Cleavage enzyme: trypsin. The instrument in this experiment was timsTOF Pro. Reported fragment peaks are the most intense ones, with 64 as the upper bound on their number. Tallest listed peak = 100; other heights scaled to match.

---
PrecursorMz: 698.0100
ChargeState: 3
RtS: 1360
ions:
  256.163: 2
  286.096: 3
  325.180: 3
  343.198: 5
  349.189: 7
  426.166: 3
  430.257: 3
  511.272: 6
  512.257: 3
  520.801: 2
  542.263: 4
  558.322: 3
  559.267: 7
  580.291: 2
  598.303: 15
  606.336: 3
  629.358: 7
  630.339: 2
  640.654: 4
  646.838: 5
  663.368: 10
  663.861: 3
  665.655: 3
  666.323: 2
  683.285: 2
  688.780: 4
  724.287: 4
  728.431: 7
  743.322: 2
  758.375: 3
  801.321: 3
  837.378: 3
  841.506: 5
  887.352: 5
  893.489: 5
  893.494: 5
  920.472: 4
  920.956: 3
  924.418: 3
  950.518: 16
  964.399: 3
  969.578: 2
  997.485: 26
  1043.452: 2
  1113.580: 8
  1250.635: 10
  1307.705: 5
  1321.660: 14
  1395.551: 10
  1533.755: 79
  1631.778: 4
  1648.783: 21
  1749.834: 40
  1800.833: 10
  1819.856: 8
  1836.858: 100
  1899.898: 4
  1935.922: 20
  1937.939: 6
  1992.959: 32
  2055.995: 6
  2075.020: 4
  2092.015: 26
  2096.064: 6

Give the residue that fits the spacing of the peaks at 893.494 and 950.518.
With a residue mass of 57.021, glycine (G) matches the gap of 57.024.

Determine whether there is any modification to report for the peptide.
None.

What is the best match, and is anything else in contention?
VGVSTDPDAHYGPVVSAQHR (0.99)

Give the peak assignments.
256.163 (b3+), 343.198 (b4+), 349.189 (y6++), 511.272 (y4+), 559.267 (b6+), 580.291 (y5-H2O+), 598.303 (y5+), 758.375 (y14-H2O++), 893.494 (y8+), 950.518 (y9+), 1113.580 (y10+), 1250.635 (y11+), 1321.660 (y12+), 1533.755 (y14+), 1631.778 (y15-NH3+), 1648.783 (y15+), 1749.834 (y16+), 1819.856 (y17-NH3+), 1836.858 (y17+), 1899.898 (b19-H2O+), 1935.922 (y18+), 1992.959 (y19+), 2092.015 (parent+)

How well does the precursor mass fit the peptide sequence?
Theoretical m/z = 698.0117, thus error = -2.5 ppm.

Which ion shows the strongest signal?
The peak at m/z 1836.858 comes from y17+, that is, the last 17 residues (STDPDAHYGPVVSAQHR), charge 1+.

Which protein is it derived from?
methylmalonate-semialdehyde dehydrogenase (CoA acylating) (CCNA_02357, A0A0H3CA89), residues 311 to 330.